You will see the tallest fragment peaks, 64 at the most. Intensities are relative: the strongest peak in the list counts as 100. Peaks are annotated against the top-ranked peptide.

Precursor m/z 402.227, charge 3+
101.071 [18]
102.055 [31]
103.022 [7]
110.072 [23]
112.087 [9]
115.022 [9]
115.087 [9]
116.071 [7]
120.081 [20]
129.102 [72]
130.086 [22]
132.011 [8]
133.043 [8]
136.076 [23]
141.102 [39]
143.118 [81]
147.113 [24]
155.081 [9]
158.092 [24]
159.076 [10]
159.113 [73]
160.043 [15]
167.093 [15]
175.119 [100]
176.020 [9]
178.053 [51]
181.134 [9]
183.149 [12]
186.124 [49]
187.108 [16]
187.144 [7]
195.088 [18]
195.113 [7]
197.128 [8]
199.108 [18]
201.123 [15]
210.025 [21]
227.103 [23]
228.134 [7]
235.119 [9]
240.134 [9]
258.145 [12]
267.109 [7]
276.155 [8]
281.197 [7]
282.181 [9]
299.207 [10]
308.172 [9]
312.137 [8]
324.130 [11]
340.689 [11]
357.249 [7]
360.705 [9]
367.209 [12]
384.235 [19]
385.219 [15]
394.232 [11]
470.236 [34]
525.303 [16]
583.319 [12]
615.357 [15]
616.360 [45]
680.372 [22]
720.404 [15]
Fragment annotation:
| m/z | ion |
|---|---|
| 147.11 | y1 |
| 276.16 | y2 |
| 470.24 | y4 |
| 583.32 | y5 |
| 680.37 | y6 |
| 340.69 | y6²⁺ |
| 186.12 | b1 |
| 299.21 | b2 |
| 525.30 | b4 |
| 129.10 | y1-H2O |
| 130.09 | y1-NH3 |
| 258.15 | y2-H2O |
| 281.20 | b2-H2O |
| 282.18 | b2-NH3 |
| 141.10 | b2-H2O²⁺ |
| 308.17 | internal-IGH |
| 324.13 | internal-GHE |
| 102.06 | imm. E |
| 110.07 | imm. H |
Possible peptides: {"[+57.0215]-KLPEPIGHEK": 0.55, "K[+57.0215]LPEPIGHEK": 0.30}
The site of the modification is ambiguous.
Neutral mass: 1203.659 Da

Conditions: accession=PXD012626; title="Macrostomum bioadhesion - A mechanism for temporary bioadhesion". Sample origin: Macrostomum lignano. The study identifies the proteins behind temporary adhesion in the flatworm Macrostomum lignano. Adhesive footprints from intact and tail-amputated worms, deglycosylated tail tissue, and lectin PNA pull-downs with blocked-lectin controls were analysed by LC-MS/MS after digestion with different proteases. Cleavage enzyme: trypsin. How were the spectra acquired? On Q Exactive, using HCD.